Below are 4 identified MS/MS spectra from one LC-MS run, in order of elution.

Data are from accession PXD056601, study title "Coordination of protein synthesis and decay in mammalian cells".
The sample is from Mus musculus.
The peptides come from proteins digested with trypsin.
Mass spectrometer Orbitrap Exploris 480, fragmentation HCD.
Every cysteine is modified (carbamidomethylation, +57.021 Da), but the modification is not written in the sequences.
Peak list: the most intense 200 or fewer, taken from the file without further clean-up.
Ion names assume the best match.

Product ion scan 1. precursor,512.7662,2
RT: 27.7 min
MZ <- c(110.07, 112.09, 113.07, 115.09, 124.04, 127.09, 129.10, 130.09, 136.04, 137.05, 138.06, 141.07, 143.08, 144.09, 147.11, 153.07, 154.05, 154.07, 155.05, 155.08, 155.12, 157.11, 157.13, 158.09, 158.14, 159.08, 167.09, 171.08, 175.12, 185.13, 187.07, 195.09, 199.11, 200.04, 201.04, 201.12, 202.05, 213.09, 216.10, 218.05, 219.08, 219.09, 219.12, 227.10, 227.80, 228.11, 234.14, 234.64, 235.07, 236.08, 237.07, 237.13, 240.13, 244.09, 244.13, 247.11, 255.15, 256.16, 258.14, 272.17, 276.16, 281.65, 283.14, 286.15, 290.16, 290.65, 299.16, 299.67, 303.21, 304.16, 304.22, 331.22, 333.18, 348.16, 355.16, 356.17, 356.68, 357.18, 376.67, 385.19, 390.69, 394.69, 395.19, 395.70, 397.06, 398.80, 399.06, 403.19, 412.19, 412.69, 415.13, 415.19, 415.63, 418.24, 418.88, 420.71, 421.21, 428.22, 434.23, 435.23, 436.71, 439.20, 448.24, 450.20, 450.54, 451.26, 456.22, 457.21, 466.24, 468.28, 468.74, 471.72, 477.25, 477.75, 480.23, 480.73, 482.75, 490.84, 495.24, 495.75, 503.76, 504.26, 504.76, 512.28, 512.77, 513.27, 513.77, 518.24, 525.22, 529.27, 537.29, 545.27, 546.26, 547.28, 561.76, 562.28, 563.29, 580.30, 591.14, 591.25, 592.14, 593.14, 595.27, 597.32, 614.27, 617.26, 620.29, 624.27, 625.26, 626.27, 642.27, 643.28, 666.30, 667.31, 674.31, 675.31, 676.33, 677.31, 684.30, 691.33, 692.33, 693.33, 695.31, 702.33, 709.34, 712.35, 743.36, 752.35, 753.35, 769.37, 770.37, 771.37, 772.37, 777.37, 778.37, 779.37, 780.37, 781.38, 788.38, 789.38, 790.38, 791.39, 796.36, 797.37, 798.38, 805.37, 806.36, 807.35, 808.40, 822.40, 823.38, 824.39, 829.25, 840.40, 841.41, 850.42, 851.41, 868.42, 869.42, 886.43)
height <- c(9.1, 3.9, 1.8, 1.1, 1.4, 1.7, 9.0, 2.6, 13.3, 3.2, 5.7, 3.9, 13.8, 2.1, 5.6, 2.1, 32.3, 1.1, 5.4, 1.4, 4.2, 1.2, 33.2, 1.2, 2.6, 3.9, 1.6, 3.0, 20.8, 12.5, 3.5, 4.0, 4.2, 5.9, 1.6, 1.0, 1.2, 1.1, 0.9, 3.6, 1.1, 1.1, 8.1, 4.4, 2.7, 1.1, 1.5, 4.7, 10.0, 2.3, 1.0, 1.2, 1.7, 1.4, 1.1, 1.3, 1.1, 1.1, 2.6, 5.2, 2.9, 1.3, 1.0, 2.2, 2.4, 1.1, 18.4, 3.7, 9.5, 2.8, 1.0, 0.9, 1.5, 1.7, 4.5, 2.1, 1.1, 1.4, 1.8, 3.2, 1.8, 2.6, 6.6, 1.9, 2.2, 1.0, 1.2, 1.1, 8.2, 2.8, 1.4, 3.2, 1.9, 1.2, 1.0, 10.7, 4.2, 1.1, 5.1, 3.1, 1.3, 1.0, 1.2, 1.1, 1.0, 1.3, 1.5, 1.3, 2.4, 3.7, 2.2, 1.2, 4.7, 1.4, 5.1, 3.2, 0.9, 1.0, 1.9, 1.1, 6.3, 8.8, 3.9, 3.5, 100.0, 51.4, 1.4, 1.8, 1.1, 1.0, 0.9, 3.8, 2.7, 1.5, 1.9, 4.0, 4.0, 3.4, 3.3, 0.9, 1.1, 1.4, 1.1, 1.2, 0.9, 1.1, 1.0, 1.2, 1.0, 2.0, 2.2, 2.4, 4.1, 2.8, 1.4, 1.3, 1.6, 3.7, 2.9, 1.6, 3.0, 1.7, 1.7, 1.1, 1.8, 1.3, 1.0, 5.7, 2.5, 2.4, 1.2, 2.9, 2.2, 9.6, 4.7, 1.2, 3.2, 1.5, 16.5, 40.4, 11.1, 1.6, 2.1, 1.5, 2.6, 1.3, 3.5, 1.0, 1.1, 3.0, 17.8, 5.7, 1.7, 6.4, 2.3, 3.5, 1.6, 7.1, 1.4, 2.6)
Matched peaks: 110.07 [immonium H], 112.09 [immonium R-NH3], 157.11 [y1-H2O+], 157.13 [a2+], 158.09 [y1-NH3+], 158.14 [a2+ M+1], 175.12 [y1+], 185.13 [b2+], 244.09 [AGD internal], 256.16 [b3+], 290.16 [y4-H2O++], 290.65 [y4-NH3++], 299.16 [y4++], 299.67 [y4++ M+1], 331.22 [y2+], 348.16 [y5-NH3++], 356.68 [y5++], 357.18 [IAGD internal], 376.67 [y6-NH3++], 385.19 [y6++], 412.19 [y7-NH3++], 412.69 [y7-NH3++ M+1], 420.71 [y7++], 421.21 [y7++ M+1], 451.26 [y3-NH3+], 468.28 [y3+], 468.74 [y8-NH3++], 477.25 [y8++], 477.75 [y8++ M+1], 503.76 [precursor-H2O++], 504.26 [precursor-NH3++], 504.76 [precursor-NH3++ M+1], 512.77 [precursor++], 513.27 [precursor++ M+1], 513.77 [precursor++ M+2], 580.30 [y4-NH3+], 597.32 [y4+], 695.31 [y5-NH3+], 712.35 [y5+], 752.35 [y6-NH3+], 753.35 [y6-NH3+ M+1], 769.37 [y6+], 770.37 [y6+ M+1], 822.40 [y7-H2O+], 823.38 [y7-NH3+], 824.39 [y7-NH3+ M+1], 840.40 [y7+], 841.41 [y7+ M+1], 850.42 [b8+]
Putative IDs:
1. AIAGDEHRR (prob. 0.99)
Molecular formula: C41H69N17O14
Calculated monoisotopic mass: 1023.5210 Da
Precursor error: -3.1 ppm
Backbone bonds with an ion: 8 of 8
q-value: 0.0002
Stretches of unproven order: none
Another precursor seems to contribute: SM[+15.9949]PEQTGEK (2+), giving 147.11 [y1+], 235.07 [b2+], 276.16 [y2+], 333.18 [y3+], 434.23 [y4+], 691.33 [y6+], 788.38 [y7+]

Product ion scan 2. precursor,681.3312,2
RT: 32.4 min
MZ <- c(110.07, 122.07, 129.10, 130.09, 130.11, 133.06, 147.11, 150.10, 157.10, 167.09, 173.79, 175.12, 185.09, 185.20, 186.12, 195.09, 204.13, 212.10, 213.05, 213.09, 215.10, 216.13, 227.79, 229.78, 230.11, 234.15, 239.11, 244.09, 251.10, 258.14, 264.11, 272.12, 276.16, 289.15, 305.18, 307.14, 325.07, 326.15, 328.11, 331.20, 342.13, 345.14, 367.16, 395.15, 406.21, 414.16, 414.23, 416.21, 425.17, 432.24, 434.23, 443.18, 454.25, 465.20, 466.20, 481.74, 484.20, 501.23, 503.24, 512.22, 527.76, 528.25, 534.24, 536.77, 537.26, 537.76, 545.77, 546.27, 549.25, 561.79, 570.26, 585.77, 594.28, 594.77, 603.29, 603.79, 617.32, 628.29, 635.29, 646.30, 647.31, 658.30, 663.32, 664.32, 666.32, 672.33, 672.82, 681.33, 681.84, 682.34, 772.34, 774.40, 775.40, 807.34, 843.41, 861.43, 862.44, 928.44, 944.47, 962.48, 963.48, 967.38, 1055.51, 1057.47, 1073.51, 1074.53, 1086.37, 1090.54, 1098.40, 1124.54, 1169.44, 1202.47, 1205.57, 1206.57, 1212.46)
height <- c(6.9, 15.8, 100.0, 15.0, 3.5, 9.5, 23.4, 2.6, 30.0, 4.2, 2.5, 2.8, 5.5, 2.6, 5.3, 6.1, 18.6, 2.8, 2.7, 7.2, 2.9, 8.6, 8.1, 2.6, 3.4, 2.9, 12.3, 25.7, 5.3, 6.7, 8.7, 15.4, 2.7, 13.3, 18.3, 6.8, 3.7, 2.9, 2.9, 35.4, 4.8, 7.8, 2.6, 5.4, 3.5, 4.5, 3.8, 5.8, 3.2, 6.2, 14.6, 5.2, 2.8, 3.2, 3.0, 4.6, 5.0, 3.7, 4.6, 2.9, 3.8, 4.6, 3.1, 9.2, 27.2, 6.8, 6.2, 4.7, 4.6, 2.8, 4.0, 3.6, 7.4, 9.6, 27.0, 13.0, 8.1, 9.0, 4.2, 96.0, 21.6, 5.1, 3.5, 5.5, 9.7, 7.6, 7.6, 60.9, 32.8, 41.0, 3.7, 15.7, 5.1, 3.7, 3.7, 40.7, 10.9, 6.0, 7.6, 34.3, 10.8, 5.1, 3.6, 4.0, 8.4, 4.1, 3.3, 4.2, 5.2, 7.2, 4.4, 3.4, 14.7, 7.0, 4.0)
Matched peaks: 129.10 [a2+], 130.09 [y1-NH3+], 130.11 [a2+ M+1], 147.11 [y1+], 157.10 [b2+], 185.09 [PD-CO internal], 186.12 [y2-H2O+], 204.13 [y2+], 212.10 [QT-H2O internal], 213.09 [PD internal], 215.10 [VD internal], 216.13 [SK internal], 230.11 [QT internal], 244.09 [DQ internal], 272.12 [b3+], 305.18 [y3+], 342.13 [PDE internal], 345.14 [DQT internal], 414.23 [TSKP internal], 416.21 [y4-H2O+], 434.23 [y4+], 443.18 [PDET internal], 481.74 [y9++], 484.20 [b5-NH3+], 501.23 [b5+], 536.77 [y10-H2O++], 537.26 [y10-NH3++], 537.76 [y10-NH3++ M+1], 545.77 [y10++], 546.27 [y10++ M+1], 549.25 [y5+], 594.28 [y11-H2O++], 594.77 [y11-NH3++], 603.29 [y11++], 603.79 [y11++ M+1], 628.29 [y6-H2O+], 646.30 [y6+], 647.31 [y6+ M+1], 672.33 [precursor-H2O++], 672.82 [precursor-NH3++], 681.33 [precursor++], 681.84 [precursor++ M+1], 682.34 [precursor++ M+2], 774.40 [y7+], 775.40 [y7+ M+1], 843.41 [y8-H2O+], 861.43 [y8+], 862.44 [y8+ M+1], 928.44 [b9+], 944.47 [y9-H2O+], 962.48 [y9+], 963.48 [y9+ M+1], 1057.47 [b10+], 1073.51 [y10-NH3+], 1090.54 [y10+], 1205.57 [y11+], 1206.57 [y11+ M+1]
Putative IDs:
1. GVDQTSKPDETGK (prob. 0.99)
Molecular formula: C55H92N16O24
Calculated monoisotopic mass: 1360.6470 Da
Precursor error: +0.6 ppm
Backbone bonds with an ion: 11 of 12
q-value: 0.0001
Stretches of unproven order: G1-V2

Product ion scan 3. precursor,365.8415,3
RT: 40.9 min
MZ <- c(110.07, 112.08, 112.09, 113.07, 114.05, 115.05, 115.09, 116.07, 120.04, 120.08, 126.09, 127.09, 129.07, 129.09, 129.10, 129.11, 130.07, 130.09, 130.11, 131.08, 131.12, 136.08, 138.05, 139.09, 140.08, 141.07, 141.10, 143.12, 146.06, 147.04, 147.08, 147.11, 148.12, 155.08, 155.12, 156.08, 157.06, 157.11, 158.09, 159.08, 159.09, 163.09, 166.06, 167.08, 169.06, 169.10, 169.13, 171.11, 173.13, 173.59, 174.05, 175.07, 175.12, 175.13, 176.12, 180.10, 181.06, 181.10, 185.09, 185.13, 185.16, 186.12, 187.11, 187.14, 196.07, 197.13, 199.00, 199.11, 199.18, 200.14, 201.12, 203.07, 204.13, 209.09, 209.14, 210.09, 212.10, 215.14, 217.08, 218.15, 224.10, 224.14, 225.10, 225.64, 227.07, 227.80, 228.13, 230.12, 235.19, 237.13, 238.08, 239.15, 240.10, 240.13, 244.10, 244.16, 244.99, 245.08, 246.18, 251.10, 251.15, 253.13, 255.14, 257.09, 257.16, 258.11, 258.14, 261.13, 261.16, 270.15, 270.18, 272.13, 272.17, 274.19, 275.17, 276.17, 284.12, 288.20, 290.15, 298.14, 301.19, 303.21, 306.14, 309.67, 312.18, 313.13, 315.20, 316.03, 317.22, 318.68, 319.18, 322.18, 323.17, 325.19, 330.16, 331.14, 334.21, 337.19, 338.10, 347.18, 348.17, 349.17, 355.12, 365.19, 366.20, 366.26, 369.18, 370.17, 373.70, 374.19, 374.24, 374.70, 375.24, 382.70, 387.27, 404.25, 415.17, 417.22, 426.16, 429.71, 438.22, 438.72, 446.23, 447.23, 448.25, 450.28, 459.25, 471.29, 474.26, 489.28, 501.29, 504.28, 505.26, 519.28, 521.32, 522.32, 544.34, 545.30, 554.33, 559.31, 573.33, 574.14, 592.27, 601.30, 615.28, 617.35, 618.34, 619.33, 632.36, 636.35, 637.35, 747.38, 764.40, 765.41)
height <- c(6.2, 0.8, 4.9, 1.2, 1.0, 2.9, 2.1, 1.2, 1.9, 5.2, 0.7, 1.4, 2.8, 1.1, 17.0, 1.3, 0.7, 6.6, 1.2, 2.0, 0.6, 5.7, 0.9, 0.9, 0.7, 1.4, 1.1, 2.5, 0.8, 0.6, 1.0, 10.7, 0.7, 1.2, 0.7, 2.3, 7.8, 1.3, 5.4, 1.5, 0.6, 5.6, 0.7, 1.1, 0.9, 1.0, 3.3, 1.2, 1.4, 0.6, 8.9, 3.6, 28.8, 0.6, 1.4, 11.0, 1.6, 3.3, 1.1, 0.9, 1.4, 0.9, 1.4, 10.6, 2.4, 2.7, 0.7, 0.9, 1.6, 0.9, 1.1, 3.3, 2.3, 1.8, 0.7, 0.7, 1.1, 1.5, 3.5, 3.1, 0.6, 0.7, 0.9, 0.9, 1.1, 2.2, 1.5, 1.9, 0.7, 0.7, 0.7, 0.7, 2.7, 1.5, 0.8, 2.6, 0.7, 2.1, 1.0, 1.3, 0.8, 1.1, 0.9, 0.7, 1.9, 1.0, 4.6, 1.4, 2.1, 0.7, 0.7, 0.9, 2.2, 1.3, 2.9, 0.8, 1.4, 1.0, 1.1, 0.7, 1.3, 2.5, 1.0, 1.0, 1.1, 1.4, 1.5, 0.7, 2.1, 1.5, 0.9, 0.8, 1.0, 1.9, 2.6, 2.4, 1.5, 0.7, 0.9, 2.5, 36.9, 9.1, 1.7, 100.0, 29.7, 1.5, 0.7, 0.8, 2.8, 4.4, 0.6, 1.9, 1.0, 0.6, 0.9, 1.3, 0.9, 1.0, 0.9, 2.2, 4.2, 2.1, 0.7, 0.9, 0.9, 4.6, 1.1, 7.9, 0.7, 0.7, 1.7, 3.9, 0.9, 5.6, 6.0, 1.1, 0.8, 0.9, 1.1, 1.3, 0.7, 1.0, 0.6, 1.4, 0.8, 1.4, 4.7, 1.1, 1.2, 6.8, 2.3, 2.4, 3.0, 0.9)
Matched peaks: 112.09 [immonium R-NH3], 120.08 [immonium F], 129.11 [immonium R], 157.11 [y1-H2O+], 158.09 [y1-NH3+], 175.07 [a2+], 175.12 [y1+], 176.12 [y1+ M+1], 203.07 [b2+], 225.64 [y3++], 261.16 [y4++], 303.21 [y2+], 309.67 [y5-H2O++], 318.68 [y5++], 319.18 [y5++ M+1], 373.70 [y6-H2O++], 374.19 [y6-NH3++], 374.70 [y6-NH3++ M+1], 382.70 [y6++], 438.22 [y7-H2O++], 450.28 [y3+], 521.32 [y4+], 618.34 [y5-H2O+], 636.35 [y5+], 637.35 [y5+ M+1], 747.38 [y6-NH3+], 764.40 [y6+]
Putative IDs:
1. SDEQDAFKR (prob. 0.99)
Molecular formula: C45H70N14O18
Calculated monoisotopic mass: 1094.4993 Da
Precursor error: +3.1 ppm
Backbone bonds with an ion: 7 of 8
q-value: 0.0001
Stretches of unproven order: S1-D2

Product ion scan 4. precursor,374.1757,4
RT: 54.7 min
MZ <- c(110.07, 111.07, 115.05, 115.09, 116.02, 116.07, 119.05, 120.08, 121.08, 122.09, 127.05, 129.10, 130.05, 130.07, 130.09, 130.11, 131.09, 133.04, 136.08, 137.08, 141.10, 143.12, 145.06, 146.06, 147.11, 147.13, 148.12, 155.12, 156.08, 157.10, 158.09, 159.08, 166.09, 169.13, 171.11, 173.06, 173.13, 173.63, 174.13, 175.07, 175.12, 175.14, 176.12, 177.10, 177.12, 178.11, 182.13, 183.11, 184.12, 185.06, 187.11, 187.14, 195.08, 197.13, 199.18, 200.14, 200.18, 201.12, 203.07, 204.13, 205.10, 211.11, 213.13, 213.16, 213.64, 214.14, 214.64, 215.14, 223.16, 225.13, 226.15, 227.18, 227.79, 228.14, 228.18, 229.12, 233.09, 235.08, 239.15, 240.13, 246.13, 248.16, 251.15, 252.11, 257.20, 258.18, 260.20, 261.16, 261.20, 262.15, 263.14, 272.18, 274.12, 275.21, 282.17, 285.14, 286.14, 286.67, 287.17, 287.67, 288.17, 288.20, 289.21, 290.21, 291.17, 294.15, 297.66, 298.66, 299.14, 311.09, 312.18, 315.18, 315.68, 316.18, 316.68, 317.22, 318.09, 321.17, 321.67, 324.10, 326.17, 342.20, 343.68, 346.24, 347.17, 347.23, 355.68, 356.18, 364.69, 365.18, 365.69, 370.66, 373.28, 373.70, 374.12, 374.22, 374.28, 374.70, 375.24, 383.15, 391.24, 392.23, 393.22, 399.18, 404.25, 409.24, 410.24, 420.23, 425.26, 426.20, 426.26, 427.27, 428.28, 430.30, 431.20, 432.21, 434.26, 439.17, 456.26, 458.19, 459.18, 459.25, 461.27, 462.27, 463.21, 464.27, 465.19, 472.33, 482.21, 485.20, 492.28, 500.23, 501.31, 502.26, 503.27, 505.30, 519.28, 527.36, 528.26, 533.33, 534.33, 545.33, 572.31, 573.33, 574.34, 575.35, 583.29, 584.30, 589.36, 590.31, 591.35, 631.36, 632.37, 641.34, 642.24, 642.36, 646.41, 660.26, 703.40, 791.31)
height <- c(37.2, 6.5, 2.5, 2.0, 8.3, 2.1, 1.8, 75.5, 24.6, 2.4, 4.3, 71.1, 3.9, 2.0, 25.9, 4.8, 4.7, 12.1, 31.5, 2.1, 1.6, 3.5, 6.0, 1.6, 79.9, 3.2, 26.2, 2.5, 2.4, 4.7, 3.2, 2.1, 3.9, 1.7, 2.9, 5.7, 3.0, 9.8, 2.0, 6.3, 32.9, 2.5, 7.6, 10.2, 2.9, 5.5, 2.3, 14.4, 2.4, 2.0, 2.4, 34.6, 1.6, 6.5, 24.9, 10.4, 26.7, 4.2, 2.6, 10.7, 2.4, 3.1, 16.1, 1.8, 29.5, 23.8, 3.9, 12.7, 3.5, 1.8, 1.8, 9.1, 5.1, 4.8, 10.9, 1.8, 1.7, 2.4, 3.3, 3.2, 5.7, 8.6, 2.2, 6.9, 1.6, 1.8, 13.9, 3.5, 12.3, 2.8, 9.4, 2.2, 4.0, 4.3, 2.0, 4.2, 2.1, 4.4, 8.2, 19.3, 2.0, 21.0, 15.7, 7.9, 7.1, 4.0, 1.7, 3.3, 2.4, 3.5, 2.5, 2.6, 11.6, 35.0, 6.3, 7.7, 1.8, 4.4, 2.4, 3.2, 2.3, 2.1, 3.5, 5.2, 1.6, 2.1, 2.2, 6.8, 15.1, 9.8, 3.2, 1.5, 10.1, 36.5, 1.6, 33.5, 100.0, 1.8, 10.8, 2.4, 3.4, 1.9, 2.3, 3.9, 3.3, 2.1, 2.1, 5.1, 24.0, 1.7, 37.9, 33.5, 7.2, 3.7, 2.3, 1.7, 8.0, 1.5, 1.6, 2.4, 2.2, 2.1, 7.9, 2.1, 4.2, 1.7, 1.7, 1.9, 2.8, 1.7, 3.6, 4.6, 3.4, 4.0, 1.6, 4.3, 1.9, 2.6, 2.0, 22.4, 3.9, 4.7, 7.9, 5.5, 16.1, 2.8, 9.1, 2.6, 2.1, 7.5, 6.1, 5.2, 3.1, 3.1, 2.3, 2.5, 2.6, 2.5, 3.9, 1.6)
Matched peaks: 110.07 [immonium H], 111.07 [immonium H M+1], 120.08 [immonium F], 129.10 [y1-H2O+], 130.09 [y1-NH3+], 131.09 [y1-NH3+ M+1], 133.04 [immonium C(cam)], 147.11 [y1+], 173.63 [y3++], 174.13 [y3++ M+1], 257.20 [y2-H2O+], 258.18 [y2-NH3+], 275.21 [y2+], 343.68 [y6-NH3++], 346.24 [y3+], 383.15 [b3+], 399.18 [NHF internal], 461.27 [y4+], 462.27 [y4+ M+1], 572.31 [y5-H2O+], 590.31 [y5+], 703.40 [y6+], 791.31 [b6+]
Putative IDs:
1. MNHFTCLEDAKK (prob. 0.98)
Molecular formula: C63H100N18O20S2
Calculated monoisotopic mass: 1492.6803 Da
Precursor error: -4.4 ppm
Backbone bonds with an ion: 7 of 11
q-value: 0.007
Stretches of unproven order: M1-H3, F4-C6